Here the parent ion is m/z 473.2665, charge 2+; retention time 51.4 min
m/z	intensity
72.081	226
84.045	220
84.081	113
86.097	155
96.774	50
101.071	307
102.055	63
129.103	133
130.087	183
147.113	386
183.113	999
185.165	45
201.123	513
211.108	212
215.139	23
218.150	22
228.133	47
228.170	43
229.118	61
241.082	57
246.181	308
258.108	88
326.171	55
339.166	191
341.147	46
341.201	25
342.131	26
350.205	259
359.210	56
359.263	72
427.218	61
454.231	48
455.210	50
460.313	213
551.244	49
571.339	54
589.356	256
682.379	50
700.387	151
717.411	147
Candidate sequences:
#1 EVQETIVK (confidence 99%)
Monoisotopic mass: 944.5179 Da | Precursor error: +0.6 ppm | Explained intensity: 73% | Backbone bonds with an ion: 6 of 7 | Protein match: Nicotinate phosphoribosyltransferase (pncB, Q8XDE8) | Species: Escherichia coli | Measured neutral mass: 944.518 Da | Order taken from the database: E1-V2
Matched peaks:
72.081 → immonium V
84.045 → immonium E-H2O
84.081 → immonium K-NH3
86.097 → immonium L/I
101.071 → immonium Q
102.055 → a1
129.103 → y1-H2O
130.087 → y1-NH3
147.113 → y1
201.123 → a2
211.108 → b2-H2O
215.139 → int. TI
228.133 → int. VQ
228.170 → y2-H2O
229.118 → b2
246.181 → y2
258.108 → int. QE
339.166 → b3-H2O
350.205 → y6-H2O(2+)
359.210 → y6(2+)
359.263 → y3
460.313 → y4
589.356 → y5
700.387 → y6-NH3
717.411 → y6

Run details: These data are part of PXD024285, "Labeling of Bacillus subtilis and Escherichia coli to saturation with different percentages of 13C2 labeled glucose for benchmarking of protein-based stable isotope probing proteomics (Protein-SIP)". Species listed for the study: Escherichia coli and Bacillus subtilis subsp. subtilis 6051-HGW. The sample: strain: K12; material: cells; medium: M9 minimal medium with glucose; treatment: glucose-2-13C labeling; dose: 0% 13C2 glucose (natural abundance). Peptides were generated by digestion with trypsin. Instrument: Q Exactive Plus; fragmentation: HCD.